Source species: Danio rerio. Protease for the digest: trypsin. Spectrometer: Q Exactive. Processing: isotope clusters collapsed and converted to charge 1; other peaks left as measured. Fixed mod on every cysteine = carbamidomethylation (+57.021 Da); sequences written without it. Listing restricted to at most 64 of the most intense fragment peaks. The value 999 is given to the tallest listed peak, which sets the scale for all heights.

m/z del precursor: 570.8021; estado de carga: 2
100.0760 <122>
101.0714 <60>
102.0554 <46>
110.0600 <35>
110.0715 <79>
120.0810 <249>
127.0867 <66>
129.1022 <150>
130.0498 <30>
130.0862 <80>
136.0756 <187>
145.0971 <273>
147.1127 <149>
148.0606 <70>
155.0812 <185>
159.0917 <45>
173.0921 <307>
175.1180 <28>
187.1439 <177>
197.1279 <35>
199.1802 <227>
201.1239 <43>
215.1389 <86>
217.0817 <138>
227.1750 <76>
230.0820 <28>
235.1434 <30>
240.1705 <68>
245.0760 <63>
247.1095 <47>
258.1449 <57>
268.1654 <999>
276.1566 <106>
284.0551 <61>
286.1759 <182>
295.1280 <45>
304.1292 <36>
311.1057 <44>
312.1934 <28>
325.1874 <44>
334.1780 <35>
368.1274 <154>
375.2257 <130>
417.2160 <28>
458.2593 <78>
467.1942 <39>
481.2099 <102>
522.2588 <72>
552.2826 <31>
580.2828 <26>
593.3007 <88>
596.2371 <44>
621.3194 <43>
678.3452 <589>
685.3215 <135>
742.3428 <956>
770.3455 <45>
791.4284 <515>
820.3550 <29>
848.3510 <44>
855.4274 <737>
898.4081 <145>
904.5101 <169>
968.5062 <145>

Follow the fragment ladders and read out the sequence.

The precursor sits at m/z 570.8021 with charge 2+, so the neutral mass is 1139.590 Da.

The y series goes from the C-terminus, and its starting value is water plus a proton (19.018):
y1 147.1127: +128.0949 = K
y2 276.1566: +129.0439 = E
y3 375.2257: +99.0691 = V
y4 522.2588: +147.0331 = M(+15.99)
y5 685.3215: +163.0627 = Y
y6 742.3428: +57.0213 = G
y7 855.4274: +113.0846 = L/I
y8 968.5062: +113.0788 = L/I
From the end of the y ladder to the whole peptide (MH+): 172.09 = a gap that fits A + T (order open)

b ions: N-terminus first, starting mass one proton (1.007):
b2 173.0921: +172.0848 = a gap that fits A + T (order open)
b3 286.1759: +113.0838 = L/I

So far the sequence reads <172.0848>LLGYM[Oxidation]VEK, with masses in place of the unread parts. L = Leu or Ile.

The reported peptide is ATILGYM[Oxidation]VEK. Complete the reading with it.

Gap 172.0848 -> AT (172.085)
Calculated mass 1139.590 Da; observed 1139.590 Da.

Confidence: 99%
Peaks accounted for:
- 102.0554: imm. E
- 129.1022: y1-H2O
- 130.0862: y1-NH3
- 136.0756: imm. Y
- 145.0971: a2
- 147.1127: y1
- 155.0812: b2-H2O
- 173.0921: b2
- 187.1439: TI-CO internal
- 197.1279: TI-H2O internal
- 199.1802: IL-CO internal
- 215.1389: TI internal
- 227.1750: IL internal
- 247.1095: M[Oxidation]V internal
- 258.1449: y2-H2O
- 268.1654: b3-H2O
- 276.1566: y2
- 286.1759: b3
- 311.1057: YM[Oxidation] internal
- 334.1780: LGY internal
- 368.1274: GYM[Oxidation] internal
- 375.2257: y3
- 458.2593: y4-CH4SO
- 467.1942: GYM[Oxidation]V internal
- 481.2099: LGYM[Oxidation] internal
- 522.2588: y4
- 621.3194: y5-CH4SO
- 678.3452: y6-CH4SO
- 685.3215: y5
- 742.3428: y6
- 791.4284: y7-CH4SO
- 855.4274: y7
- 904.5101: y8-CH4SO
- 968.5062: y8